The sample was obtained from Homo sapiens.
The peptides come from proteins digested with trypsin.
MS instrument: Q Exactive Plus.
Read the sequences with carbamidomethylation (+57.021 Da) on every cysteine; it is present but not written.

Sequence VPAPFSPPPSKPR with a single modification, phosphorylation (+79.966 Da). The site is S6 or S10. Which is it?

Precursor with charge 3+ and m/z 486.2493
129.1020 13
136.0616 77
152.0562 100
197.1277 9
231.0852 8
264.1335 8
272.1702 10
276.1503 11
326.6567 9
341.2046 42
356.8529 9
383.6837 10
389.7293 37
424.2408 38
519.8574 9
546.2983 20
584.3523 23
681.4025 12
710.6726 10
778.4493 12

The answer is S6, corresponding to VPAPFS(+79.97)PPPSKPR. Evidence: y6++ at 341.2046, y7++ at 389.7293 and y5 at 584.3523. Fits S6. Does not fit S10.

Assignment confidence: very high
Peak annotations: 197.1277 -> b2; 272.1702 -> y2; 341.2046 -> y6++; 389.7293 -> y7++; 424.2408 -> y8-H3PO4++; 546.2983 -> y10-H3PO4++; 584.3523 -> y5; 681.4025 -> y6; 778.4493 -> y7